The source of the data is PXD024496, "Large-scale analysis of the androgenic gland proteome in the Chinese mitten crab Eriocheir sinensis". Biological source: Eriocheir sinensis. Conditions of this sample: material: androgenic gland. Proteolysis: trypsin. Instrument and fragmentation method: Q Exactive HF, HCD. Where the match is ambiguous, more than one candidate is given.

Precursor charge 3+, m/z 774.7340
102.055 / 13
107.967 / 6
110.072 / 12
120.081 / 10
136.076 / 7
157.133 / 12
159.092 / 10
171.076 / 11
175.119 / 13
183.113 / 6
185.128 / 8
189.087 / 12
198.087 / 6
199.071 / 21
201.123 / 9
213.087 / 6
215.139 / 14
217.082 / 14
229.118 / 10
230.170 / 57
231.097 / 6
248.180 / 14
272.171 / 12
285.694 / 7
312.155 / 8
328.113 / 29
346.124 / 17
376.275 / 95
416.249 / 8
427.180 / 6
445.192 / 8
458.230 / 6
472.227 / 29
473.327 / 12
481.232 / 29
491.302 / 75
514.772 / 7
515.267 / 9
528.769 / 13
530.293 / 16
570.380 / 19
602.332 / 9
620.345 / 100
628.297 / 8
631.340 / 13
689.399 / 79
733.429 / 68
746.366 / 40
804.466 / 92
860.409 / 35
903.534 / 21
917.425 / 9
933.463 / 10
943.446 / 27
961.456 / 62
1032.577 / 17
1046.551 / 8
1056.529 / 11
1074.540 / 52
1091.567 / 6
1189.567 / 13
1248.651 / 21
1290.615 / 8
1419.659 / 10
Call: (tmt)-WNTDNTLN(deam)TEVALEDK(tmt), 0.98
Modifications: a TMT 6/10/11-plex tag on the N-terminus, deamidation on N8 and a TMT 6/10/11-plex tag on K16; Elemental formula: C95[13C]8H162N22[15N]2O36; Matched intensity: 75%; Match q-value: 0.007; Protein: Voltage-dependent anion-selective channel (D9IG67); Location: 74-89; Neutral mass: 2321.180 Da; Stretches of unproven order: none
Annotation:
* 102.06 = imm E
* 157.13 = int(AL-CO)
* 159.09 = imm W
* 185.13 = int(AL)
* 189.09 = int(TD-CO)
* 199.07 = int(TD-H2O)
* 201.12 = int(LN(deam)-CO)
* 213.09 = int(TE-H2O)
* 215.14 = int(TL)
* 217.08 = int(TD)
* 229.12 = int(LN(deam))
* 230.17 = intact tag
* 231.10 = int(TE)
* 328.11 = int(N(deam)TE-H2O)
* 346.12 = int(N(deam)TE)
* 376.28 = y1+
* 416.25 = b1+
* 445.19 = int(N(deam)TEV)
* 491.30 = y2+
* 530.29 = b2+
* 602.33 = y3-H2O+
* 620.35 = y3+
* 631.34 = b3+
* 733.43 = y4+
* 746.37 = b4+
* 804.47 = y5+
* 860.41 = b5+
* 903.53 = y6+
* 933.46 = a6+
* 943.45 = b6-H2O+
* 961.46 = b6+
* 1032.58 = y7+
* 1046.55 = a7+
* 1056.53 = b7-H2O+
* 1074.54 = b7+
* 1189.57 = b8+
* 1248.65 = y9+
* 1290.62 = b9+
* 1419.66 = b10+